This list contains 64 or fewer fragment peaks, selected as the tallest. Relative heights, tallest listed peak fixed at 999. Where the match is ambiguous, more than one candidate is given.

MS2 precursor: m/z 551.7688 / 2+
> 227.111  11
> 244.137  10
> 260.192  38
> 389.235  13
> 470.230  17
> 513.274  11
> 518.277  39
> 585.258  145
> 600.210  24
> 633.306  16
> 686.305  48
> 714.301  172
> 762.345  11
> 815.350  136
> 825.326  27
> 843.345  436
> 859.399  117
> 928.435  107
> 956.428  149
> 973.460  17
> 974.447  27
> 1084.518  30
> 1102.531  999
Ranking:
1. SRPEDEELK (99%)
Elemental formula: C45H75N13O19
Theoretical neutral mass: 1101.5302 Da
Share of listed intensity explained: 97%
Cleavages seen: 7 of 8
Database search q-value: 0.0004
Protein's organism: Mus musculus
Stretches of unproven order: S1-R2
Annotated peaks:
* 227.111 = b2-NH3
* 244.137 = b2
* 260.192 = y2
* 389.235 = y3
* 470.230 = b4
* 518.277 = y4
* 585.258 = b5
* 600.210 = int(PEDEE)
* 633.306 = y5
* 686.305 = a6
* 714.301 = b6
* 762.345 = y6
* 815.350 = a7
* 825.326 = b7-H2O
* 843.345 = b7
* 859.399 = y7
* 928.435 = a8
* 956.428 = b8
* 1102.531 = prec

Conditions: Species of origin: Mus musculus. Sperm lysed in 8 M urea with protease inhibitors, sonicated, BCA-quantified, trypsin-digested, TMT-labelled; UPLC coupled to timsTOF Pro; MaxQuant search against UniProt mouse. Sample details: material: sperm from caudal epididymis; time: 8 weeks old; multiplexed genotypes: Tmem232 knockout and wild type. Digest: trypsin. Mass spectrometer used: timsTOF Pro. Fragment m/z values are singly charged equivalents where a charge could be assigned, and as recorded otherwise.